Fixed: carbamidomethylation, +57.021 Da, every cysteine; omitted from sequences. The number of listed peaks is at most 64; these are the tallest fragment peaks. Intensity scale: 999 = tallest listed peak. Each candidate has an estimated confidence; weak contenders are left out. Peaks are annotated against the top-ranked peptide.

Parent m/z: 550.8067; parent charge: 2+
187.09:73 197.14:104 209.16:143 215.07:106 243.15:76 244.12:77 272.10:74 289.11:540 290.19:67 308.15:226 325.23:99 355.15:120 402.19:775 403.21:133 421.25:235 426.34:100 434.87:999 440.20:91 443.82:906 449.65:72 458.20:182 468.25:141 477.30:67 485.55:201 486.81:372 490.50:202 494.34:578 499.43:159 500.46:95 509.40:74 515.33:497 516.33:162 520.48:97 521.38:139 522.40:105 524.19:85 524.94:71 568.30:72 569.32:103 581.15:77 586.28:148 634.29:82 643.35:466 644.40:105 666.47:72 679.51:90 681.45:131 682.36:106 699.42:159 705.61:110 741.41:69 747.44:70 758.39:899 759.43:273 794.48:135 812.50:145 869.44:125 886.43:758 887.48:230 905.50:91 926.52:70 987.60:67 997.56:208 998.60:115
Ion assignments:
* 289.11 = y2 +NR
* 402.19 = y3 +L
* 515.33 = y4 +L
* 643.35 = y5 +Q
* 758.39 = y6 +D
* 886.43 = y7 +Q
* 443.82 = y7²⁺
* 987.60 = y8 +T
* 494.34 = y8²⁺
* 215.07 = b2 +LT
* 458.20 = b4 +QD
* 586.28 = b5 +Q
* 699.42 = b6 +L
* 812.50 = b7 +L
* 926.52 = b8 +N
* 272.10 = y2-NH3
* 741.41 = y6-NH3
* 869.44 = y7-NH3
* 434.87 = y7-H2O²⁺
* 197.14 = b2-H2O
* 325.23 = b3-H2O
* 440.20 = b4-H2O
* 568.30 = b5-H2O
* 569.32 = b5-NH3
* 794.48 = b7-H2O
* 187.09 = a2
* 403.21 = y3 isotope
* 516.33 = y4 isotope
* 644.40 = y5 isotope
* 759.43 = y6 isotope
* 887.48 = y7 isotope
Candidate peptides:
- LTQDQLLNR 0.99
PTMs: none; Molecular formula: C46H81N15O16; Theoretical neutral mass: 1099.5986 Da; Precursor mass error: +0.3 ppm; Bond coverage: 8 of 8; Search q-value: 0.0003; Species: Mesomycoplasma hyopneumoniae

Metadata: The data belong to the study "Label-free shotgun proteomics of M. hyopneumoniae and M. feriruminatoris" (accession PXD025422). The study's record names Mesomycoplasma hyopneumoniae 232 and Mycoplasma feriruminatoris. Sample conditions: strain: 232; material: cells; medium: Hayflick medium without glucose with 0.5% sodium pyruvate; time: 48 h growth. Enzyme: trypsin. The instrument was LTQ Orbitrap Velos, and the fragmentation method was CID. Fragment tolerance: 0.5 m/z.